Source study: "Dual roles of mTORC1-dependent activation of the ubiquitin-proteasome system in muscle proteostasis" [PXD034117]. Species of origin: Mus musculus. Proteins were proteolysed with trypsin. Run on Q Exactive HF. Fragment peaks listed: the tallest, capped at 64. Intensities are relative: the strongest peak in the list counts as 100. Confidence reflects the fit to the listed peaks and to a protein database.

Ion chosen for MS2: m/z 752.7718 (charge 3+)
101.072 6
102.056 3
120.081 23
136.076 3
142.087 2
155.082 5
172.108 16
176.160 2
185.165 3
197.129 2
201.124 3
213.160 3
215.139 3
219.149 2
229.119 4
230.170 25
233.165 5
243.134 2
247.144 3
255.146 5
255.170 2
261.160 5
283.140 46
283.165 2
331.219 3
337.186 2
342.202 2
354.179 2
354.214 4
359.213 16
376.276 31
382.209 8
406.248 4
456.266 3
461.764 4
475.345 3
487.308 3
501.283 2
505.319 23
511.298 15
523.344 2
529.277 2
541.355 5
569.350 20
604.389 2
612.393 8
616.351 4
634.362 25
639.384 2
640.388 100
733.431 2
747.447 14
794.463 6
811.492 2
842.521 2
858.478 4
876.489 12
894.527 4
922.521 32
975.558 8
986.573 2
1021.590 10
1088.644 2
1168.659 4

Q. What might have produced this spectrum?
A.
1. [TMT6plex]-EPLAPGQVFLVEIEEK[TMT6plex]: 99%

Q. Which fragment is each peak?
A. 101.07 (Q immonium), 102.06 (E immonium), 120.08 (F immonium), 155.08 (int. PG), 185.17 (int. LV-CO), 201.12 (int. VE-CO), 213.16 (int. LV), 215.14 (int. EI-CO), 219.15 (int. VF-CO), 229.12 (int. VE), 230.17 (tag ion), 233.17 (int. FL-CO), 243.13 (int. EI), 247.14 (int. VF), 261.16 (int. FL), 283.14 (int. PGQ), 331.22 (a1), 342.20 (int. LVE), 354.18 (int. APGQ), 359.21 (b1), 376.28 (y1), 382.21 (int. PGQV), 456.27 (b2), 487.31 (y2-H2O), 505.32 (y2), 529.28 (int. PGQVF), 541.36 (a3), 569.35 (b3), 612.39 (a4), 616.35 (y3-H2O), 634.36 (y3), 640.39 (b4), 747.45 (y4), 794.46 (b6), 858.48 (y5-H2O), 876.49 (y5), 894.53 (a7), 922.52 (b7), 975.56 (y6), 1021.59 (b8), 1088.64 (y7), 1168.66 (b9)